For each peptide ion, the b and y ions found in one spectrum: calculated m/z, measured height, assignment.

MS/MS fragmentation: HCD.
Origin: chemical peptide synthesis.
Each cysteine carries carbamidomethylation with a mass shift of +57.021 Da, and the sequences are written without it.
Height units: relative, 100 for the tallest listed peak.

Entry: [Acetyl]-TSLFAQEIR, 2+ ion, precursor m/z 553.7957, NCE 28
MZ:763.410 | relInt:100 | ann:y6
MZ:616.341 | relInt:75 | ann:y5
MZ:344.182 | relInt:35 | ann:b3
MZ:545.304 | relInt:28 | ann:y4
MZ:175.119 | relInt:14 | ann:y1
MZ:491.250 | relInt:14 | ann:b4
MZ:288.203 | relInt:11 | ann:y2
MZ:382.208 | relInt:10 | ann:y6 2+
MZ:417.246 | relInt:9 | ann:y3
MZ:876.494 | relInt:9 | ann:y7
MZ:562.287 | relInt:5 | ann:b5
MZ:963.526 | relInt:5 | ann:y8
MZ:438.751 | relInt:4 | ann:y7 2+
MZ:231.098 | relInt:3 | ann:b2
MZ:819.388 | relInt:3 | ann:b7
MZ:482.267 | relInt:2 | ann:y8 2+

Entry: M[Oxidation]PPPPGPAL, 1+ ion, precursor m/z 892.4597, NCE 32
MZ:648.372 | relInt:100 | ann:y7
MZ:551.319 | relInt:89 | ann:y6
MZ:454.266 | relInt:22 | ann:y5
MZ:745.424 | relInt:15 | ann:y8
MZ:342.148 | relInt:10 | ann:b3
MZ:300.192 | relInt:7 | ann:y3
MZ:245.095 | relInt:4 | ann:b2
MZ:357.213 | relInt:4 | ann:y4
MZ:439.201 | relInt:3 | ann:b4
MZ:593.275 | relInt:1 | ann:b6

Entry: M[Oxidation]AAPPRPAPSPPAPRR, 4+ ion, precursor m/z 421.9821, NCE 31
MZ:465.937 | relInt:100 | ann:y13 3+
MZ:489.616 | relInt:39 | ann:y14 3+
MZ:347.211 | relInt:22 | ann:y6 2+
MZ:513.295 | relInt:20 | ann:y15 3+
MZ:175.119 | relInt:18 | ann:y1
MZ:433.586 | relInt:18 | ann:y12 3+
MZ:523.299 | relInt:17 | ann:y10 2+
MZ:596.363 | relInt:16 | ann:y5
MZ:219.080 | relInt:14 | ann:b2
MZ:439.254 | relInt:12 | ann:y8 2+
MZ:290.117 | relInt:6 | ann:b3
MZ:649.876 | relInt:6 | ann:y12 2+
MZ:504.270 | relInt:4 | ann:b15 3+
MZ:214.640 | relInt:3 | ann:y3 2+
MZ:390.727 | relInt:3 | ann:y7 2+
MZ:428.273 | relInt:3 | ann:y3
MZ:474.772 | relInt:3 | ann:y9 2+
MZ:693.415 | relInt:3 | ann:y6
MZ:698.402 | relInt:3 | ann:y13 2+
MZ:293.172 | relInt:2 | ann:y8 3+
MZ:298.685 | relInt:2 | ann:y5 2+
MZ:401.235 | relInt:2 | ann:y11 3+
MZ:545.279 | relInt:2 | ann:b11 2+

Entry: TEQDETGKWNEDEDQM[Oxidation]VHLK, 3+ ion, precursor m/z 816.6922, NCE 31
MZ:231.098 | relInt:100 | ann:b2
MZ:397.256 | relInt:46 | ann:y3
MZ:1045.460 | relInt:45 | ann:y17 2+
MZ:923.425 | relInt:37 | ann:y15 2+
MZ:1109.490 | relInt:32 | ann:y18 2+
MZ:260.197 | relInt:27 | ann:y2
MZ:886.445 | relInt:26 | ann:y7
MZ:1130.515 | relInt:24 | ann:y9
MZ:872.902 | relInt:23 | ann:y14 2+
MZ:987.947 | relInt:21 | ann:y16 2+
MZ:359.156 | relInt:19 | ann:b3
MZ:147.113 | relInt:17 | ann:y1
MZ:474.183 | relInt:16 | ann:b4
MZ:771.418 | relInt:16 | ann:y6
MZ:1015.488 | relInt:16 | ann:y8
MZ:643.360 | relInt:15 | ann:y5
MZ:496.324 | relInt:14 | ann:y4
MZ:1259.557 | relInt:13 | ann:y10
MZ:1373.600 | relInt:10 | ann:y11
MZ:687.304 | relInt:9 | ann:y11 2+
MZ:780.343 | relInt:9 | ann:y12 2+
MZ:844.391 | relInt:9 | ann:y13 2+
MZ:443.726 | relInt:7 | ann:y7 2+
MZ:704.273 | relInt:4 | ann:b6
MZ:1559.679 | relInt:4 | ann:y12
MZ:508.247 | relInt:3 | ann:y8 2+
MZ:603.226 | relInt:2 | ann:b5

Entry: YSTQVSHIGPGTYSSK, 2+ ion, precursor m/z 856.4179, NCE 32
MZ:796.384 | relInt:100 | ann:y8
MZ:1133.559 | relInt:53 | ann:y11
MZ:739.362 | relInt:36 | ann:y7
MZ:909.468 | relInt:36 | ann:y9
MZ:321.177 | relInt:25 | ann:y3
MZ:916.452 | relInt:24 | ann:b8
MZ:1046.526 | relInt:24 | ann:y10
MZ:803.368 | relInt:21 | ann:b7
MZ:731.370 | relInt:20 | ann:y14 2+
MZ:1232.627 | relInt:20 | ann:y12
MZ:234.145 | relInt:19 | ann:y2
MZ:484.240 | relInt:16 | ann:y4
MZ:774.886 | relInt:16 | ann:y15 2+
MZ:251.103 | relInt:14 | ann:b2
MZ:973.474 | relInt:13 | ann:b9
MZ:480.209 | relInt:12 | ann:b4
MZ:147.113 | relInt:10 | ann:y1
MZ:579.277 | relInt:8 | ann:b5
MZ:567.283 | relInt:6 | ann:y11 2+
MZ:585.288 | relInt:5 | ann:y5
MZ:680.846 | relInt:5 | ann:y13 2+
MZ:616.817 | relInt:4 | ann:y12 2+
MZ:642.309 | relInt:4 | ann:y6
MZ:1228.596 | relInt:4 | ann:b12
MZ:1461.733 | relInt:4 | ann:y14
MZ:352.150 | relInt:3 | ann:b3
MZ:523.767 | relInt:3 | ann:y10 2+
MZ:1127.548 | relInt:3 | ann:b11
MZ:1360.686 | relInt:3 | ann:y13
MZ:1391.659 | relInt:3 | ann:b13
MZ:1478.691 | relInt:3 | ann:b14
MZ:1565.723 | relInt:2 | ann:b15

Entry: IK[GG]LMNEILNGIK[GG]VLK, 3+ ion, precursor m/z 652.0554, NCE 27
MZ:843.439 | relInt:100 | ann:b6
MZ:885.552 | relInt:88 | ann:y7
MZ:998.636 | relInt:60 | ann:y8
MZ:956.523 | relInt:54 | ann:b7
MZ:771.509 | relInt:42 | ann:y6
MZ:422.223 | relInt:26 | ann:b6 2+
MZ:601.403 | relInt:19 | ann:y4
MZ:147.113 | relInt:14 | ann:y1
MZ:443.279 | relInt:14 | ann:y7 2+
MZ:478.765 | relInt:14 | ann:b7 2+
MZ:499.821 | relInt:14 | ann:y8 2+
MZ:798.451 | relInt:13 | ann:b12 2+
MZ:620.840 | relInt:11 | ann:b10 2+
MZ:1069.607 | relInt:11 | ann:b8
MZ:260.197 | relInt:9 | ann:y2
MZ:356.229 | relInt:8 | ann:b2
MZ:359.265 | relInt:7 | ann:y3
MZ:535.307 | relInt:6 | ann:b8 2+
MZ:600.354 | relInt:6 | ann:b4
MZ:714.487 | relInt:6 | ann:y5
MZ:799.969 | relInt:6 | ann:y13 2+
MZ:904.527 | relInt:6 | ann:b14 2+
MZ:921.037 | relInt:5 | ann:y14 2+
MZ:847.985 | relInt:4 | ann:b13 2+
MZ:1111.720 | relInt:4 | ann:y9
MZ:357.702 | relInt:3 | ann:b5 2+
MZ:469.313 | relInt:3 | ann:b3
MZ:556.364 | relInt:3 | ann:y9 2+
MZ:743.427 | relInt:3 | ann:y12 2+
MZ:1183.650 | relInt:3 | ann:b9
MZ:386.258 | relInt:2 | ann:y6 2+
MZ:1353.756 | relInt:2 | ann:b11

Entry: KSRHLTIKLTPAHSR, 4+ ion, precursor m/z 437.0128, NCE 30
MZ:567.300 | relInt:100 | ann:y5
MZ:284.154 | relInt:89 | ann:y5 2+
MZ:399.210 | relInt:62 | ann:y3
MZ:470.247 | relInt:35 | ann:y4
MZ:200.109 | relInt:30 | ann:y3 2+
MZ:262.151 | relInt:27 | ann:y2
MZ:539.650 | relInt:22 | ann:y14 3+
MZ:589.872 | relInt:22 | ann:b10 2+
MZ:455.267 | relInt:19 | ann:y8 2+
MZ:668.347 | relInt:16 | ann:y6
MZ:175.119 | relInt:14 | ann:y1
MZ:311.693 | relInt:14 | ann:b5 2+
MZ:334.677 | relInt:14 | ann:y6 2+
MZ:418.759 | relInt:14 | ann:b7 2+
MZ:482.806 | relInt:14 | ann:b8 2+
MZ:539.348 | relInt:14 | ann:b9 2+
MZ:362.217 | relInt:11 | ann:b6 2+
MZ:393.584 | relInt:11 | ann:b10 3+
MZ:511.809 | relInt:11 | ann:y9 2+
MZ:781.432 | relInt:11 | ann:y7
MZ:375.224 | relInt:8 | ann:y10 3+
MZ:449.614 | relInt:8 | ann:b12 3+
MZ:562.333 | relInt:8 | ann:y10 2+
MZ:255.151 | relInt:5 | ann:b4 2+
MZ:412.919 | relInt:5 | ann:y11 3+
MZ:509.294 | relInt:5 | ann:b4
MZ:622.378 | relInt:5 | ann:b5
MZ:673.917 | relInt:5 | ann:b12 2+
MZ:836.510 | relInt:5 | ann:b7
MZ:235.627 | relInt:3 | ann:y4 2+
MZ:341.542 | relInt:3 | ann:y9 3+
MZ:372.235 | relInt:3 | ann:b3
MZ:391.219 | relInt:3 | ann:y7 2+

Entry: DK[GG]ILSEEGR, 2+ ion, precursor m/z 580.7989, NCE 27
MZ:690.342 | relInt:100 | ann:y6
MZ:803.426 | relInt:92 | ann:y7
MZ:577.258 | relInt:61 | ann:y5
MZ:471.256 | relInt:40 | ann:b3
MZ:358.172 | relInt:29 | ann:b2
MZ:523.285 | relInt:16 | ann:y8 2+
MZ:584.340 | relInt:14 | ann:b4
MZ:490.226 | relInt:11 | ann:y4
MZ:232.140 | relInt:8 | ann:y2
MZ:361.183 | relInt:8 | ann:y3
MZ:175.119 | relInt:3 | ann:y1
MZ:671.372 | relInt:3 | ann:b5
MZ:929.457 | relInt:2 | ann:b7
MZ:800.415 | relInt:1 | ann:b6